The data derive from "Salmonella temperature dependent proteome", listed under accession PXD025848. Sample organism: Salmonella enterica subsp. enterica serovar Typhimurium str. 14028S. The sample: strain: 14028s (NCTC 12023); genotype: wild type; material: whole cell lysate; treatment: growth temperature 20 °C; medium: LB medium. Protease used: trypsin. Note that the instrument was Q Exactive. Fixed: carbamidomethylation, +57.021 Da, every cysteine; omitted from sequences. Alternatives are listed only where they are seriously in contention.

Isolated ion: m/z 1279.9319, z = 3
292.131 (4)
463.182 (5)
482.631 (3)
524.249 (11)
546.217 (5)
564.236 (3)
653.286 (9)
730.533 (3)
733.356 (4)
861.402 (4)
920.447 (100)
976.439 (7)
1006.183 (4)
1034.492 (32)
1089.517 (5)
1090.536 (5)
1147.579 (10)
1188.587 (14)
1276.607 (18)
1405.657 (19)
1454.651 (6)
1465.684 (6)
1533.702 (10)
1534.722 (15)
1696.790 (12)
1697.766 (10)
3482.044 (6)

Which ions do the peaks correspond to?
524.249 -> y4 | 653.286 -> y5 | 920.447 -> y8 | 1034.492 -> y9 | 1147.579 -> y10 | 1276.607 -> y11 | 1405.657 -> y12 | 1533.702 -> y13 | 1696.790 -> y14 | 292.131 -> b3 | 733.356 -> b7 | 861.402 -> b8 | 976.439 -> b9 | 1089.517 -> b10 | 1188.587 -> b11 | 1465.684 -> b13 | 463.182 -> internal-PSYD

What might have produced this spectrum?
AYGINDVQDIVYNPSYDTLYQEELNPGLEGYER
Est. probability: 99%
Could also be: n/a

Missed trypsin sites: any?
No site was missed.

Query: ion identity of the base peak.
Peak m/z 920.447 -> y8: the last 8 residues (PGLEGYER), charge 1+.